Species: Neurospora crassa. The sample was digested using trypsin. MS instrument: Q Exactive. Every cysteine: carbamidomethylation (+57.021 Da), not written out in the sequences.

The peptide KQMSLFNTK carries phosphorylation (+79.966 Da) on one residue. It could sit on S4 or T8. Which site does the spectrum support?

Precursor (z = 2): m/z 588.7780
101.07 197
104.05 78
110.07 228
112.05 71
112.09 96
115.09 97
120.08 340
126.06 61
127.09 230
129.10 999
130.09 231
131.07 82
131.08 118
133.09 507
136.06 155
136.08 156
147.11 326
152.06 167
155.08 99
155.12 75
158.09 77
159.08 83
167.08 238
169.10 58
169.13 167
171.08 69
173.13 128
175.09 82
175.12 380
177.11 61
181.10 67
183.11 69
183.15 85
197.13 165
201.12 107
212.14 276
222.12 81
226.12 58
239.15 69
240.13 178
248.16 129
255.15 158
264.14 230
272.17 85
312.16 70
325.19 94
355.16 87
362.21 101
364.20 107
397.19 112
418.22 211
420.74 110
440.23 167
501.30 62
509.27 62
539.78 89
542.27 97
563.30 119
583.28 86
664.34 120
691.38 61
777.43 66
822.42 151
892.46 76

The position is S4, as in KQMS[Phospho]LFNTK. For y2 at 248.16, y3 at 362.21 and y4 at 509.27, S4 gives a match and placement on T8 gives none.

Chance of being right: 99%
Peak identities:
| m/z | ion |
|---|---|
| 101.07 | imm Q |
| 104.05 | imm M |
| 120.08 | imm F |
| 129.10 | y1-H2O |
| 130.09 | y1-NH3 |
| 147.11 | y1 |
| 239.15 | b2-H2O |
| 240.13 | b2-NH3 |
| 248.16 | y2 |
| 362.21 | y3 |
| 509.27 | y4 |
| 539.78 | precursor-H3PO4^2+ |
| 691.38 | y6-H3PO4 |
| 822.42 | y7-H3PO4 |